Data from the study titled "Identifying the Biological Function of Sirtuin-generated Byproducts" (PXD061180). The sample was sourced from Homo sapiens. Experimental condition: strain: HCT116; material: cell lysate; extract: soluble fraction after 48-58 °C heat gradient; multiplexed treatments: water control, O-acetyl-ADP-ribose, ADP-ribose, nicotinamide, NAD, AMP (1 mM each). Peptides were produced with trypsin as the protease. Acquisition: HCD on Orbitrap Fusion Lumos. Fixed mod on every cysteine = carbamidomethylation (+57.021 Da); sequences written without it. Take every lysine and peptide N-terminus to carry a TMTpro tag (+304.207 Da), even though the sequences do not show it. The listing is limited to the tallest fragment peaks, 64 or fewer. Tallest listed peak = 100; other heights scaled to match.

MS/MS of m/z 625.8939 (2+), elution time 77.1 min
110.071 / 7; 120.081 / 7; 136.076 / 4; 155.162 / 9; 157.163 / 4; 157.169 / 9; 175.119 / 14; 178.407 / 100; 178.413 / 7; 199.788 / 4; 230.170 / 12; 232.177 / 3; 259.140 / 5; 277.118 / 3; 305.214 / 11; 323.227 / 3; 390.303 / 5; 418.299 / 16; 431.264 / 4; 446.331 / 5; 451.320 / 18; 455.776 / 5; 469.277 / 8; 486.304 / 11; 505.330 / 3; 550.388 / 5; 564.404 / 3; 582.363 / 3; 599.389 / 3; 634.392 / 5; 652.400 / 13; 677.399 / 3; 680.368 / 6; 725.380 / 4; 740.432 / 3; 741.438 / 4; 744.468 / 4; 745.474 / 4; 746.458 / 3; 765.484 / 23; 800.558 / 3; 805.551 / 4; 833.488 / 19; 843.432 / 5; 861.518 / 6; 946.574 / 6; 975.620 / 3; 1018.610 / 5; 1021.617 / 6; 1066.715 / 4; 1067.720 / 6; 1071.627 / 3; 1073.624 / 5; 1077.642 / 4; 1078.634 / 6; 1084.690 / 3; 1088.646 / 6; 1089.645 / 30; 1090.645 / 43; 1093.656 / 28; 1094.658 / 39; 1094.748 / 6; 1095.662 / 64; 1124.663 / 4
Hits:
  ISFLPLTR | 99%
Chemical formula: C53[13C]7H100N12[15N]2O14
Precursor mass error: +1.1 ppm
Explained intensity: 23%
Backbone bonds with an ion: 6 of 7
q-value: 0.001
Species: Homo sapiens
Observed mass: 1249.773 Da
Annotated peaks:
120.081	imm. F
175.119	y1+
259.140	y2-NH3+
305.214	tag ion
390.303	a1+
418.299	b1+
469.277	y4-NH3+
486.304	y4+
505.330	b2+
582.363	y5-NH3+
599.389	y5+
634.392	b3-H2O+
652.400	b3+
746.458	y6+
765.484	b4+
833.488	y7+
975.620	b6+